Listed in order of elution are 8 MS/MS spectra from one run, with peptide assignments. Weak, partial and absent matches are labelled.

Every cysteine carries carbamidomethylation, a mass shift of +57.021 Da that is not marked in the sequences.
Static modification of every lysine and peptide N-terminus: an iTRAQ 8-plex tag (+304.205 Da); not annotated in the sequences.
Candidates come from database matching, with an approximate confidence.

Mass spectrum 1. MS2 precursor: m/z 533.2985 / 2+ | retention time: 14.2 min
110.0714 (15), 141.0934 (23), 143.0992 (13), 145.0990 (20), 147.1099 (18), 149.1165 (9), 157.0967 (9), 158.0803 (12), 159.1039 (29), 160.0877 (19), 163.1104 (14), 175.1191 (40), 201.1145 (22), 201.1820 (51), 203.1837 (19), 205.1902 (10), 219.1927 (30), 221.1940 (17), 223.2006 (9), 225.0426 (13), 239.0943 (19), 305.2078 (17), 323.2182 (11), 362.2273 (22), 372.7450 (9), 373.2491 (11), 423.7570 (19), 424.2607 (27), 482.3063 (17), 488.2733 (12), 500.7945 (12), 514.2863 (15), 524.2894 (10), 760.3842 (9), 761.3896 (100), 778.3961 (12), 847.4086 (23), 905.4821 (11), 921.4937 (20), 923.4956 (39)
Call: GNNTSIR
Match confidence: weak
Alternative assignments: n/a
Fragment annotation: 175.1191 y1, 362.2273 b1, 524.2894 prec-H2O^2, 760.3842 b5-H2O, 778.3961 b5

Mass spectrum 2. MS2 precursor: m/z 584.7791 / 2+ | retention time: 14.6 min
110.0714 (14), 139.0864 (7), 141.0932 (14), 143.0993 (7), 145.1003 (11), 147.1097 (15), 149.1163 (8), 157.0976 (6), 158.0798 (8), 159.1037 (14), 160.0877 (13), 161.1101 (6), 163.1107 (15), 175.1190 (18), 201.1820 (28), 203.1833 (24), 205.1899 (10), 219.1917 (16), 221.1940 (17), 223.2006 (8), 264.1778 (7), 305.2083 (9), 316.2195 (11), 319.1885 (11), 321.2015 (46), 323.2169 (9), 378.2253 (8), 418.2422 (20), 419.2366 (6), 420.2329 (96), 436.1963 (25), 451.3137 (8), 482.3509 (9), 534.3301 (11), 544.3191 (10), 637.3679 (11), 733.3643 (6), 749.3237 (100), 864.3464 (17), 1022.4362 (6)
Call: DPTDCTR
Match confidence: very weak
Alternative assignments: n/a
Fragment annotation: 175.1190 y1, 436.1963 y3, 733.3643 b4, 749.3237 y6

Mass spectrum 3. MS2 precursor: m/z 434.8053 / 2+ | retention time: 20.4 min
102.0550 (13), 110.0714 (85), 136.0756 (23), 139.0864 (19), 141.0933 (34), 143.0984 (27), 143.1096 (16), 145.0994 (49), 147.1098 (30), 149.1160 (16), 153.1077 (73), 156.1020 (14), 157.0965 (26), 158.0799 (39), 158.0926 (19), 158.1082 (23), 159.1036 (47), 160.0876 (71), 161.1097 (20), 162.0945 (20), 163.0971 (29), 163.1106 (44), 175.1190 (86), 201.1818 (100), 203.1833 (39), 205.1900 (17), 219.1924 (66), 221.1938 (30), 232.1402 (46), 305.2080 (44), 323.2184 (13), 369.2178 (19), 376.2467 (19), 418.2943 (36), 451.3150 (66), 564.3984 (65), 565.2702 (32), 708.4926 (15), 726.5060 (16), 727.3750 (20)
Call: not identified

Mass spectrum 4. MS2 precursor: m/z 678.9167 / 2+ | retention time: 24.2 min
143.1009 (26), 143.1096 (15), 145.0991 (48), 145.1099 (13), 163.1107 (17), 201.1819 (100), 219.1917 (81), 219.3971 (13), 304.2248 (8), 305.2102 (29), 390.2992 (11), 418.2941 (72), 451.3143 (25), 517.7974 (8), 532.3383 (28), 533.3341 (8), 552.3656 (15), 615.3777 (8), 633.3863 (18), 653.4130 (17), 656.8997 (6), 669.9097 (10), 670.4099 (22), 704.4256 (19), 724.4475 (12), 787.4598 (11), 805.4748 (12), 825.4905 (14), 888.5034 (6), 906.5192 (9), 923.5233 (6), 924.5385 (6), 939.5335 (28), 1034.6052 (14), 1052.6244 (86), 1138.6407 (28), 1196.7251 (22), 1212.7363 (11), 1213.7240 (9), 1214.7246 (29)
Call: LNTATTK
Match confidence: strong
Alternative assignments: n/a
Fragment annotation: 305.2102 cleaved tag, 390.2992 a1, 418.2941 b1, 451.3143 y1, 532.3383 b2, 552.3656 y2, 615.3777 b3-H2O, 633.3863 b3, 653.4130 y3, 669.9097 prec-H2O^2, 670.4099 prec-NH3^2, 704.4256 b4, 724.4475 y4, 787.4598 b5-H2O, 805.4748 b5, 825.4905 y5, 888.5034 b6-H2O, 906.5192 b6, 939.5335 y6

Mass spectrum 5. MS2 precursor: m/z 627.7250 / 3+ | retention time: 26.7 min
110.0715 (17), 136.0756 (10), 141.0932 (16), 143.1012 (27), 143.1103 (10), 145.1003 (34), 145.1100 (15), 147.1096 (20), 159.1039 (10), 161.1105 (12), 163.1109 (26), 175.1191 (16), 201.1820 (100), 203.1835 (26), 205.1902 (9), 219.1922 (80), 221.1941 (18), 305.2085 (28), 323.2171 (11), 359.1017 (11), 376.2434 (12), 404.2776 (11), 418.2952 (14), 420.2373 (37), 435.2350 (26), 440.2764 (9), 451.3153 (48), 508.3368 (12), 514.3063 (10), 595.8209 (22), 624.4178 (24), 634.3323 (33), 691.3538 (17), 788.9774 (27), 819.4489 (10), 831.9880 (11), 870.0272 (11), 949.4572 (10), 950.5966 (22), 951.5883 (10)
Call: DVDGPPLKK
Match confidence: moderate
Alternative assignments: n/a
Fragment annotation: 420.2373 b1, 451.3153 y1, 624.4178 y6^2, 634.3323 b3, 691.3538 b4

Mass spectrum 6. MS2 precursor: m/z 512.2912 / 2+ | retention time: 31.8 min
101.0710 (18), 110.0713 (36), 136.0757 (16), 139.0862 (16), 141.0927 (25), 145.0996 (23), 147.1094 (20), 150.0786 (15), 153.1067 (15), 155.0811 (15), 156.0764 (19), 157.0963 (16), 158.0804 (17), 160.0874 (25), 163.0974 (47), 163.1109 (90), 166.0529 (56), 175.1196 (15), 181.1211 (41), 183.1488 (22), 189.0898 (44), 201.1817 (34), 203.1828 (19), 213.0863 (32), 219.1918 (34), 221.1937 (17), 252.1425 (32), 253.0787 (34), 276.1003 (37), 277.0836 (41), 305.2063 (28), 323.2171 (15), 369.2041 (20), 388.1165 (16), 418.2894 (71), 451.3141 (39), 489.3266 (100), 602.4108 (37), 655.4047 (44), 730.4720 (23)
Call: unidentified

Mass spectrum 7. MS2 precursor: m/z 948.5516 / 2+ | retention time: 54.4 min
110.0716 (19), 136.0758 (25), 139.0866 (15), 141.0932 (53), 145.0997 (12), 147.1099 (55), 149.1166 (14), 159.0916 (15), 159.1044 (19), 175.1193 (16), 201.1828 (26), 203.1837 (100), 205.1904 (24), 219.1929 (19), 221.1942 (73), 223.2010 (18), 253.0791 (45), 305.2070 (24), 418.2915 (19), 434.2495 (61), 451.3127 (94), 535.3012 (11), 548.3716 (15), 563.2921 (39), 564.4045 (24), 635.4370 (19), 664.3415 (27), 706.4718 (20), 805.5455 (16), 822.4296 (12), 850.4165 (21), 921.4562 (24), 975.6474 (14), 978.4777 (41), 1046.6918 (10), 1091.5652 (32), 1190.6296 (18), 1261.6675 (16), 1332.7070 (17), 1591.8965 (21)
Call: EDSLRWVAALK
Match confidence: moderate
Alternative assignments: n/a
Fragment annotation: 159.0916 immonium W, 305.2070 cleaved tag, 434.2495 b1, 451.3127 y1, 564.4045 y2, 635.4370 y3, 706.4718 y4, 805.5455 y5, 1091.5652 b6, 1190.6296 b7, 1261.6675 b8, 1332.7070 b9

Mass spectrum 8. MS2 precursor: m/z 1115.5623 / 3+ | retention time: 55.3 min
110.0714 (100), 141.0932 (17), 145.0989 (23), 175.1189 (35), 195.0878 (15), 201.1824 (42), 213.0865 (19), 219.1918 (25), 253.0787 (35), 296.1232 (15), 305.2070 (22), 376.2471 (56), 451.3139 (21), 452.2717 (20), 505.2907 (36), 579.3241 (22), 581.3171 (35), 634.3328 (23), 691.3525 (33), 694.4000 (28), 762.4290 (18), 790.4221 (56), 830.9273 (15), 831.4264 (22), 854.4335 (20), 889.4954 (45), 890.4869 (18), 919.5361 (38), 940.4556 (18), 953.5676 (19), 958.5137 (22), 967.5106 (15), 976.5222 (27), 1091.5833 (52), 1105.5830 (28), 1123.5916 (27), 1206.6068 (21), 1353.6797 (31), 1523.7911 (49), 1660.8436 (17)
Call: no peptide assigned

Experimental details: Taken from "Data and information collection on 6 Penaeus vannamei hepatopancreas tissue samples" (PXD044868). organism=Penaeus vannamei. The sample: material: hepatopancreas; treatment: white spot syndrome virus infection; time: 12 h post infection. Proteins were subjected to digestion with trypsin. Source instrument: Q Exactive HF.